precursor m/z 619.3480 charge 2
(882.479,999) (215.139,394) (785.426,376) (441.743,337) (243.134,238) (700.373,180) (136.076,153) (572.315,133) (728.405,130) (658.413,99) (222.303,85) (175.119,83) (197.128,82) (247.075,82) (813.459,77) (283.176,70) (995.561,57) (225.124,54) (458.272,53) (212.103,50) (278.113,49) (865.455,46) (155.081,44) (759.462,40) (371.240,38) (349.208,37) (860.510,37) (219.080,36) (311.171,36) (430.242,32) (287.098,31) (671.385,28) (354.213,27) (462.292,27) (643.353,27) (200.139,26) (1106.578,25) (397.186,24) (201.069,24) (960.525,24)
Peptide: ELLPGGVNSPVR
Certainty: 0.99
Modifications: none | Calculated mass: 1236.6826 Da | Share of listed intensity explained: 73% | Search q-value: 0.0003 | From protein: glutamate-1-semialdehyde 2,1-aminomutase (KK1_024459, A0A151SFI4) | Protein positions: 57-68 | Residues the ladder does not order: E1-L2, P10-V11
Peak annotations:
| m/z | ion |
|---|---|
| 155.08 | int PG |
| 175.12 | y1 |
| 197.13 | int PV |
| 212.10 | int PGG |
| 215.14 | a2 |
| 225.12 | b2-H2O |
| 243.13 | b2 |
| 311.17 | int PGGV |
| 354.21 | y3-NH3 |
| 371.24 | y3 |
| 441.74 | y9(2+) |
| 458.27 | y4 |
| 572.32 | y5 |
| 671.39 | y6 |
| 728.41 | y7 |
| 785.43 | y8 |
| 865.46 | y9-NH3 |
| 882.48 | y9 |
| 995.56 | y10 |

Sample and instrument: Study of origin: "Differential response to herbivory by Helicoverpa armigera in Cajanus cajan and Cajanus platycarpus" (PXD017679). Taxon: Cajanus cajan. Recorded for this sample: material: leaf. Protease used: trypsin. The instrument was Q Exactive HF.